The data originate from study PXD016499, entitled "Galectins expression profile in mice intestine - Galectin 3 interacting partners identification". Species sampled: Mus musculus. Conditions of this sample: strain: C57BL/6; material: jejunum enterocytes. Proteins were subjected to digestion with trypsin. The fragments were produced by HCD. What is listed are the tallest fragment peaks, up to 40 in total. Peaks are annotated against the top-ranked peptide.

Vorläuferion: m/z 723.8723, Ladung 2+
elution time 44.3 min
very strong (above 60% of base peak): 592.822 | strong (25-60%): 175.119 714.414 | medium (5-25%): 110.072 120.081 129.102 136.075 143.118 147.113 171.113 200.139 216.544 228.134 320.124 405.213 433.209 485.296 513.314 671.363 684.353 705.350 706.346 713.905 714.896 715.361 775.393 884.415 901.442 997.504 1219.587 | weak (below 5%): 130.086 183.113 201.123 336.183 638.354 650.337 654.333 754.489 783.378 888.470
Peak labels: 175.119 y1, 485.296 y4, 671.363 y6, 336.183 y6(2+), 901.442 y8, 592.822 y11(2+), 650.337 y12(2+), 320.124 b3, 433.209 b4, 654.333 y6-NH3, 783.378 y7-NH3, 884.415 y8-NH3, 997.504 y9-NH3, 405.213 a4, 715.361 p-NH3(2+), 143.118 GI-CO internal, 171.113 GI internal, 120.081 imm F
ID: FDGILTEGEGPRR, very strong, 99%
Calculated monoisotopic mass: 1445.7263 Da
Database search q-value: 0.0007
Protein's organism: Mus musculus
Observed mass: 1445.730 Da
Residues whose order the peaks leave open: T6-E7, G8-E9, G10-R12